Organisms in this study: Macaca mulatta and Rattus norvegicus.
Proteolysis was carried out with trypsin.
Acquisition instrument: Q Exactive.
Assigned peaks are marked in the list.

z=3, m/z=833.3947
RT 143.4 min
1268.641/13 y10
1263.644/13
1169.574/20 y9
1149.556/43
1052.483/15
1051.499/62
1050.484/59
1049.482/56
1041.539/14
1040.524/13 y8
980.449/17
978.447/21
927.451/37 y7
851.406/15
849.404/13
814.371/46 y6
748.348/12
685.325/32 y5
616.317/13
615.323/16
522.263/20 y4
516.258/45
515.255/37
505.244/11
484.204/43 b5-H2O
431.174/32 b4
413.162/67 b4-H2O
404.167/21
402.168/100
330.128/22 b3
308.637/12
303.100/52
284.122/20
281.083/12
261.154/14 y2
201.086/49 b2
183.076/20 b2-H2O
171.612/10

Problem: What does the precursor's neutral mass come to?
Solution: It comes to 2497.162 Da, via (m/z − 1.00728) × 3.

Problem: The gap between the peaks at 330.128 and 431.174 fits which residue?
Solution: The step is 101.046; threonine (T) has residue mass 101.048 and matches it.

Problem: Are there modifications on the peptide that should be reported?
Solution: Yes. The peptide carries the following: acetylation on the N-terminus.

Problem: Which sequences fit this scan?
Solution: [+42.0106]-SAETATGPTEDQVEILEYNFNK, very likely, 90%